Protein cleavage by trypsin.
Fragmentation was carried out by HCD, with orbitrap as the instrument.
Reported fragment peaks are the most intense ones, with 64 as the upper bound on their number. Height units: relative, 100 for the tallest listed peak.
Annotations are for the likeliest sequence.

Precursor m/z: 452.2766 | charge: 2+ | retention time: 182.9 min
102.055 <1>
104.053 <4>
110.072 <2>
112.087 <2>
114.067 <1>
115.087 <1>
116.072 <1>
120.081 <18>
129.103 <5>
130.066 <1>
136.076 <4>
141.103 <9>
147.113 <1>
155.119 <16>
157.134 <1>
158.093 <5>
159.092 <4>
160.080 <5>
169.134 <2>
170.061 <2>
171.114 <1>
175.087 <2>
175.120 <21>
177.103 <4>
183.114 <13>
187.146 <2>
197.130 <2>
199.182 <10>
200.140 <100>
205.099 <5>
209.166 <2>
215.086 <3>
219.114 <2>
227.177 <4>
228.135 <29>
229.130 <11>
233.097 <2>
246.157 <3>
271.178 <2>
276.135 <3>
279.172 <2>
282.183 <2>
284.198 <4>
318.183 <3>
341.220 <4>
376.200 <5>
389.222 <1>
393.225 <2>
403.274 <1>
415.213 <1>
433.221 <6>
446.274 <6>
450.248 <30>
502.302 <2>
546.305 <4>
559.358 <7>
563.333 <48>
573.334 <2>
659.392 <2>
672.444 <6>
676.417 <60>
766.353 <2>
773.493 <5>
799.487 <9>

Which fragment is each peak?
112.09: immonium R-17; 120.08: immonium F; 158.09: y1-17; 171.11: internal IG; 175.12: y1; 177.10: internal GF-28; 199.18: internal II-28; 200.14: a2; 205.10: internal GF; 219.11: internal FA; 227.18: internal II; 228.14: b2; 229.13: y2-17; 246.16: y2; 276.14: internal GFA; 284.20: internal IIG; 318.18: internal IGF; 341.22: b3; 376.20: y3-17; 389.22: internal IGFA; 393.23: y3; 433.22: y4-17; 450.25: y4; 546.31: y5-17; 563.33: y5; 659.39: y6-17; 676.42: y6

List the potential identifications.
NIIIGFAR
Match confidence: secure, 99%